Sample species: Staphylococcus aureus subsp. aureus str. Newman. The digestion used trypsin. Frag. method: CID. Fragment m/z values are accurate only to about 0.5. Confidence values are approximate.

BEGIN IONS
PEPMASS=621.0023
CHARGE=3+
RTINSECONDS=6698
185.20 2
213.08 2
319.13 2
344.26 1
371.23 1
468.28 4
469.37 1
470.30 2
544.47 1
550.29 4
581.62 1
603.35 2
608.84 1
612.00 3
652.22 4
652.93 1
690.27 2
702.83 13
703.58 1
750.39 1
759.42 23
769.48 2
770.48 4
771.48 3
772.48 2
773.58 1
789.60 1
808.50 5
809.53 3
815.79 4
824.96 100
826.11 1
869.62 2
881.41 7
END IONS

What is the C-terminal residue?
Arginine, R.

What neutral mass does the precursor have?
1859.985 Da, where the mass equals 3 times (m/z − 1.00728).

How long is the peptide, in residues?
Peptide length = 15 residues.

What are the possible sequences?
VLMLTSFIEDK(+8)EVYR(+10)
Estimated confidence: firm, 99%
Other possibilities: -

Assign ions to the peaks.
| m/z | ion |
|---|---|
| 652.22 | y(10)^2+ |
| 702.83 | y(11)^2+ |
| 759.42 | y(12)^2+ |
| 824.96 | y(13)^2+ |
| 881.41 | y(14)^2+ |
| 213.08 | b(2) |